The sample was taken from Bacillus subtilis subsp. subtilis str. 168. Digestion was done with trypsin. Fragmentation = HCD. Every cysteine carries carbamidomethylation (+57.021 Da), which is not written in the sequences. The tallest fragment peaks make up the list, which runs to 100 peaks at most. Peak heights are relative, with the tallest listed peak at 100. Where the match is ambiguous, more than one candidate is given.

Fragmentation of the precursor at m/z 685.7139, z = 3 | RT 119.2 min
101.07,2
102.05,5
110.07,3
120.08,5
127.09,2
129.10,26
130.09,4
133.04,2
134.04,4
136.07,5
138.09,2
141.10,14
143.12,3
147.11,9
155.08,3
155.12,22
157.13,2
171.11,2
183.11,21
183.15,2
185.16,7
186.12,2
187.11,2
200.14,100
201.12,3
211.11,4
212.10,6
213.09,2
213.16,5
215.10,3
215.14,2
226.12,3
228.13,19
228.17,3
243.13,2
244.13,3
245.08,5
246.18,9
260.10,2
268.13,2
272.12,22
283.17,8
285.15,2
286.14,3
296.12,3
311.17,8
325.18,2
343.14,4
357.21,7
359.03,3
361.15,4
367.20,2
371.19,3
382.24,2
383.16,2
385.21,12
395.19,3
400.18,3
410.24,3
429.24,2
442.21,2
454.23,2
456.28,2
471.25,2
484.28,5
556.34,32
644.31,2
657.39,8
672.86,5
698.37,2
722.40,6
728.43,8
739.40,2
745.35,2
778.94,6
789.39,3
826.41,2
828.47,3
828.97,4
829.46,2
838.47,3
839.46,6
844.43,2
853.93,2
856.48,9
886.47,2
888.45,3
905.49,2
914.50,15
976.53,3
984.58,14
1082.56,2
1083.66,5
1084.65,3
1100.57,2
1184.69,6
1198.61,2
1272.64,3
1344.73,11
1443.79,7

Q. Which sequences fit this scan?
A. NIGDVIVCTVKQATPGGVVK
Confidence: 0.99
Next best: none close

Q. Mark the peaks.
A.
* 147.11 = y1
* 246.18 = y2
* 556.34 = y6
* 657.39 = y7
* 728.43 = y8
* 856.48 = y9
* 984.58 = y10
* 1184.69 = y12
* 1344.73 = y13
* 672.86 = y13(2+)
* 1443.79 = y14
* 722.40 = y14(2+)
* 778.94 = y15(2+)
* 828.47 = y16(2+)
* 914.50 = y18(2+)
* 228.13 = b2
* 285.15 = b3
* 400.18 = b4
* 129.10 = y1-H2O
* 130.09 = y1-NH3
* 228.17 = y2-H2O
* 838.47 = y9-H2O
* 839.46 = y9-NH3
* 484.28 = y10-NH3(2+)
* 211.11 = b2-NH3
* 268.13 = b3-NH3
* 383.16 = b4-NH3
* 200.14 = a2
* 127.09 = internal PG-CO
* 143.12 = internal IG-CO
* 155.08 = internal PG
* 171.11 = internal IG
* 183.11 = internal TV-H2O
* 185.16 = internal VI-CO
* 187.11 = internal DV-CO
* 201.12 = internal TV
* 212.10 = internal PGG
* 213.16 = internal VI
* 215.10 = internal DV
* 260.10 = internal VC
* 272.12 = internal GDV
* 286.14 = internal IGD
* 311.17 = internal PGGV
* 343.14 = internal VCT-H2O
* 361.15 = internal VCT
* 385.21 = internal IGDV
* 410.24 = internal PGGVV
* 429.24 = internal KQAT
* 101.07 = immonium Q
* 133.04 = immonium C(cam)
* 828.97 = y16(2+) 13C